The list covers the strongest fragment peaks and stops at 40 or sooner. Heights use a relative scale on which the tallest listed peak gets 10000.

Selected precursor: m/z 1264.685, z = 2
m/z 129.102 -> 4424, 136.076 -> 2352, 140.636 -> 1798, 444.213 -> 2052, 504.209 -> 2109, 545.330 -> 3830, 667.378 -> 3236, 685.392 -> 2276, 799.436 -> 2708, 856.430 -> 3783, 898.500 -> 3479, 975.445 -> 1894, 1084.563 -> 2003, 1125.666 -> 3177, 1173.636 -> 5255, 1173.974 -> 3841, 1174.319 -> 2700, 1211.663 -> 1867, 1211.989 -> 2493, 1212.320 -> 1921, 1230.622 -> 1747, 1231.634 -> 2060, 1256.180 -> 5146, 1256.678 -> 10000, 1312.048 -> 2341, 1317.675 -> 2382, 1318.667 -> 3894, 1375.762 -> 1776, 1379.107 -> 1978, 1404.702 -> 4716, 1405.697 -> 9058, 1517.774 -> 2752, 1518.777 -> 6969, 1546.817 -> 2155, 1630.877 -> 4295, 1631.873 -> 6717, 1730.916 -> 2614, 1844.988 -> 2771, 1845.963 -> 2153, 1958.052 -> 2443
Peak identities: {"1256.68": "prec-NH3 2+ isotope", "1631.87": "y13 isotope", "1256.18": "prec-NH3 2+", "1404.70": "y11", "1630.88": "y13", "856.43": "y6", "898.50": "b8", "667.38": "b6-H2O", "1517.77": "y12", "799.44": "b7", "1317.68": "y10", "136.08": "immonium Y", "685.39": "b6", "1231.63": "y9 isotope", "444.21": "b4", "1230.62": "y9"}
Best hit: ELNSKLNVLLSSFQVYYQNLR
Probability correct: 90%
Runners-up: none in contention
Formula: C115H182N30O34
Monoisotopic mass: 2527.3435 Da
Intensity explained: 44%
Bonds covered: 9 of 20
Protein match: Ferritin Dps family protein (Celly_2509, F0RI45)
Position in protein: 15-35
Observed mass: 2527.355 Da
Stretches of unproven order: E1-S4, K5-L6, F13-V15, Y16-R21

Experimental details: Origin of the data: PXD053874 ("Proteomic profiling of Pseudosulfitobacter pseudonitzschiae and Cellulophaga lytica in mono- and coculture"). Organisms in this study: Cellulophaga lytica and Pseudosulfitobacter pseudonitzschiae. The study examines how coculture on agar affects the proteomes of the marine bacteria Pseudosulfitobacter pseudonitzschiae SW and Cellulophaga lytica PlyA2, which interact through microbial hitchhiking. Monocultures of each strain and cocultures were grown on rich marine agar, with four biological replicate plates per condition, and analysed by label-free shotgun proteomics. Protein digestion was performed with trypsin. Data were collected with HCD fragmentation on Orbitrap Exploris 480.